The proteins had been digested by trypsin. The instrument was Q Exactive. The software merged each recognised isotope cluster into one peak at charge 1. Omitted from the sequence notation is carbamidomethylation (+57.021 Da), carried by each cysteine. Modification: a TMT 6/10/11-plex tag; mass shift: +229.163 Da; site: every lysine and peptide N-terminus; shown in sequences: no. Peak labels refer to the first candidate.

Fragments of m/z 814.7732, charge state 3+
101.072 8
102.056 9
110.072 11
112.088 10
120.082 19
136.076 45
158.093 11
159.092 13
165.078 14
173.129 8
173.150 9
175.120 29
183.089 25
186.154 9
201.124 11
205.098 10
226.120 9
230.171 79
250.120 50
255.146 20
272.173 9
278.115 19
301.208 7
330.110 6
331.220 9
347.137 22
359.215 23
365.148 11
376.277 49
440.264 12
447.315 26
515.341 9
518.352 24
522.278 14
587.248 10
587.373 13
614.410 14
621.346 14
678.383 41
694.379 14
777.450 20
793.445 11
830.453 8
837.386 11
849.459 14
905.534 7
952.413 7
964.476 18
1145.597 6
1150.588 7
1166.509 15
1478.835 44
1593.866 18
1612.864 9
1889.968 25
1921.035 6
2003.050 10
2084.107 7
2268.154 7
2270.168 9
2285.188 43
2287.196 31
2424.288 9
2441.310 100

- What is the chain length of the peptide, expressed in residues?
  It has 16 residues.

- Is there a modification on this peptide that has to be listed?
  Yes, the peptide carries deamidation on Q1.

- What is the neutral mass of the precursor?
  2441.298 Da, obtained as 3 × (m/z − 1.00728).

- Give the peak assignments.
  Q immonium	101.07
R-NH3 immonium	112.09
Y immonium	136.08
y1-NH3	158.09
y1	175.12
intact tag	230.17
y2-NH3	255.15
y2	272.17
a1	331.22
b1	359.22
y4	440.26
b2	522.28
b3	621.35
y7	830.45
b5	849.46
b6	964.48
y10	1478.84
y11	1593.87
b9	1612.86
b11	1889.97
y14	1921.04
b12	2003.05
y15	2084.11

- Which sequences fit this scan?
  Q[+0.9840]YVIDDYKQYNLPAPR
Reliability: 0.99

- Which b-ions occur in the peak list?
  b1, b2, b3, b5, b6, b9, b11 and b12.